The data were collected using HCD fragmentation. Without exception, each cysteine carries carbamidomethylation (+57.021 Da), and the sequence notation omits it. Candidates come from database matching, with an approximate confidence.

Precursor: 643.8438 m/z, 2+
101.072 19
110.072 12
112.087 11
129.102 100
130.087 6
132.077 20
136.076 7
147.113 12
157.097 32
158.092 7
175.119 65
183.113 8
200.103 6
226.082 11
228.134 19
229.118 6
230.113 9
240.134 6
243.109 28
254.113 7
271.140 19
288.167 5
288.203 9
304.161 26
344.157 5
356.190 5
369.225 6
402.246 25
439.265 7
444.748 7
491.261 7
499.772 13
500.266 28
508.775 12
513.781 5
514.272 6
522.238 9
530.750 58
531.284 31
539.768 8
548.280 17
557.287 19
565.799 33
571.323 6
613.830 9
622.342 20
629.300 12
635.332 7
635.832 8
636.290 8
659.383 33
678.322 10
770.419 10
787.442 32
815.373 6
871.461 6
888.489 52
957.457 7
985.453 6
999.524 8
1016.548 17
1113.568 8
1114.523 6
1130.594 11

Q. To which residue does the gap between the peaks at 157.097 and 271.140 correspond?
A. With a residue mass of 114.043, asparagine (N) matches the gap of 114.043.

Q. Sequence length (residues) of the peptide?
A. Its length is 10 residues.

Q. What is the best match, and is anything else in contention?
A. [Carbamyl]-INQTQKENLR (confident, 99%)

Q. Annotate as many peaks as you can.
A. [(101.072, "Imm-Q"), (112.087, "Imm-R-17"), (129.102, "a1"), (157.097, "b1"), (158.092, "y1-17"), (175.119, "y1"), (228.134, "int NL"), (230.113, "int QT"), (243.109, "int NQ"), (254.113, "b2-17"), (271.140, "b2"), (288.203, "y2"), (344.157, "int NQT"), (402.246, "y3"), (444.748, "y7^2+"), (499.772, "y8-18^2+"), (500.266, "y8-17^2+"), (508.775, "y8^2+"), (531.284, "y4"), (548.280, "b9-17^2+"), (557.287, "y9-17^2+"), (565.799, "y9^2+"), (635.332, "precursor-17^2+"), (635.832, "precursor-17^2+ M+1"), (659.383, "y5"), (770.419, "y6-17"), (787.442, "y6"), (871.461, "y7-17"), (888.489, "y7"), (999.524, "y8-17"), (1016.548, "y8"), (1113.568, "y9-17"), (1130.594, "y9")]